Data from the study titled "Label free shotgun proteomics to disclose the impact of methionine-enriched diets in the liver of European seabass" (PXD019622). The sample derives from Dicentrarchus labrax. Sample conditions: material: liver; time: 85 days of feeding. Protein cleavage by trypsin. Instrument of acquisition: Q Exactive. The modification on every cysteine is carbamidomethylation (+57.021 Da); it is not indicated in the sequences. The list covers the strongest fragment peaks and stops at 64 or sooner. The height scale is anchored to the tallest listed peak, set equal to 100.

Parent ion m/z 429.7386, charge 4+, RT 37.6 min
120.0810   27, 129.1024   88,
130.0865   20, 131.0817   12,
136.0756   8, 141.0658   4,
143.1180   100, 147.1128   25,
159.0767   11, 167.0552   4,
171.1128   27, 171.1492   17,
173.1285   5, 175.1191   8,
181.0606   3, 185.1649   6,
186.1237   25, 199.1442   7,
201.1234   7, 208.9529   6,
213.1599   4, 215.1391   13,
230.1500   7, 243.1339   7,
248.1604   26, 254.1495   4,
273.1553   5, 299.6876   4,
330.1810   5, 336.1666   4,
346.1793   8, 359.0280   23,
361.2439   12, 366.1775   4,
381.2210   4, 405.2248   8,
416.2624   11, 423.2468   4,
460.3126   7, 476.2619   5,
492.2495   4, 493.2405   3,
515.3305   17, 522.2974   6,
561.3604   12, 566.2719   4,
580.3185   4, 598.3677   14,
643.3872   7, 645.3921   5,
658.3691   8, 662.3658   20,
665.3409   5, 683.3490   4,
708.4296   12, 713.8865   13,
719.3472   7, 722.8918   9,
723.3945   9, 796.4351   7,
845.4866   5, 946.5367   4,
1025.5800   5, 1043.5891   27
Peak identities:
m/z 120.08: imm(F)
m/z 129.10: y1-18
m/z 130.09: y1-17
m/z 131.08: a2
m/z 141.07: b2-18
m/z 147.11: y1
m/z 159.08: b2
m/z 230.15: y2-18
m/z 248.16: y2
m/z 254.15: b3-18
m/z 273.16: internal SGK
m/z 336.17: internal PTH
m/z 361.24: y3
m/z 423.25: y7^2
m/z 460.31: y4
m/z 522.30: y9^2
m/z 561.36: y5
m/z 658.37: y12^2
m/z 683.35: internal PTHFTV
m/z 708.43: y6
m/z 713.89: y13-18^2
m/z 722.89: y13^2
m/z 723.39: y13^2 iso1
m/z 845.49: y7
m/z 946.54: y8
m/z 1025.58: y9-18
m/z 1043.59: y9
Plausible peptides:
1. TGIESGKPTHFTVLTK, high
Mods: none; Calculated mass: 1714.9254 Da; Share of listed intensity explained: 47%; Cleavages seen: 12 of 15; Observed mass: 1714.925 Da; Stretches of unproven order: T1-G2, S5-K7